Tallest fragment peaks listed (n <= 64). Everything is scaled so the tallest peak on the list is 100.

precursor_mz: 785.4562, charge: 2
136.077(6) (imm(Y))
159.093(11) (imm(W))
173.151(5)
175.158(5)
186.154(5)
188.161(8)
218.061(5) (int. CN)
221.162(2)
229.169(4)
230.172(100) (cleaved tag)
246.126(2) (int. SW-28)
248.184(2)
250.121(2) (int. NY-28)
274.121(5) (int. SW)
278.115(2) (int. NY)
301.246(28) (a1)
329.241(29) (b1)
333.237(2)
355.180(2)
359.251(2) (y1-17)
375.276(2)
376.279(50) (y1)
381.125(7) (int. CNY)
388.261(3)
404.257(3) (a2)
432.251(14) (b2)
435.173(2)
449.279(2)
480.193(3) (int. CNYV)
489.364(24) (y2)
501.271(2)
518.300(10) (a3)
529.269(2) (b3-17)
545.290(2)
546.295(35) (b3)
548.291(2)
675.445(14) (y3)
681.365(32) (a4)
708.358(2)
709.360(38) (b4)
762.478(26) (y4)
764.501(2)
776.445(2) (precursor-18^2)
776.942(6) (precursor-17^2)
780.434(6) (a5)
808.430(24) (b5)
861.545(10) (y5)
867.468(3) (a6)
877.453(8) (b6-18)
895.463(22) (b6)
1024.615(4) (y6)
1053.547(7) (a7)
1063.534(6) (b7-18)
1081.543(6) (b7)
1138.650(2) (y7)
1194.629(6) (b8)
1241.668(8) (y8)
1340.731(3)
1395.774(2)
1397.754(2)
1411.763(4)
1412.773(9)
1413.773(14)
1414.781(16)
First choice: [+229.1629]-VCNYVSWIK[+229.1629]
Confidence: near certain, 99%
Mods: a TMT 6/10/11-plex tag on the N-terminus and a TMT 6/10/11-plex tag on K9 | Formula: C68[13C]8H118N14[15N]2O17S | Error: +12.0 ppm | Explained intensity: 85% | Bonds covered: 8 of 8 | Protein's organism: Bos taurus | Neutral mass: 1568.898 Da | Order not shown by the fragments: none

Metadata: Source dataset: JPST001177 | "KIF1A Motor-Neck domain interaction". The sample under study is from Sus scrofa. Enzymatic digestion was performed using trypsin. The instrument in this experiment was LTQ Orbitrap Velos; ions were fragmented by HCD.